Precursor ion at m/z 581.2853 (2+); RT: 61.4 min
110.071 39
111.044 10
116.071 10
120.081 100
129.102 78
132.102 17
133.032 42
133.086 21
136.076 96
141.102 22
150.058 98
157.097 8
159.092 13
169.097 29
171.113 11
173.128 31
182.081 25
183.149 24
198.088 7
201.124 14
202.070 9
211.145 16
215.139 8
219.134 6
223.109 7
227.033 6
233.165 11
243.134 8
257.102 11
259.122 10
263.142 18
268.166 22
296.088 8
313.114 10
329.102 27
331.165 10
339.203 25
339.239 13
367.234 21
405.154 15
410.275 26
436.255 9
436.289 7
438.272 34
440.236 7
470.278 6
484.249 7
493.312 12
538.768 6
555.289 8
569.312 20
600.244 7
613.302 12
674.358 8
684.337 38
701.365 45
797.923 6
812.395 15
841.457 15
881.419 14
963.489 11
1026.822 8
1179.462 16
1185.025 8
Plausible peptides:
1) APIGVMDQSLM - firm
Calculated monoisotopic mass: 1160.5570 Da
Precursor error: -0.8 ppm
Cleavages seen: 8 of 10
Precursor neutral mass: 1160.556 Da
Annotation:
150.058: y(1) +M
263.142: y(2) +L
169.097: b(2) +AP
339.203: b(4) +IG
438.272: b(5) +V
569.312: b(6) +M
684.337: b(7) +D
812.395: b(8) +Q
881.419: b(9)-H2O
141.102: a(2)
410.275: a(5)
268.166: PIG internal
367.234: PIGV internal
613.302: PIGVMD internal

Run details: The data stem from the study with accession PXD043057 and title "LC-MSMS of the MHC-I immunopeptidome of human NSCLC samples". The sample under study is from Homo sapiens. Conditions of this sample: material: lung tumor tissue; clinical group: non-small cell lung carcinoma; extract: MHC class I immunoprecipitation (W6/32), eluted peptides. The samples were not digested with a protease. Instrument for these spectra: orbitrap.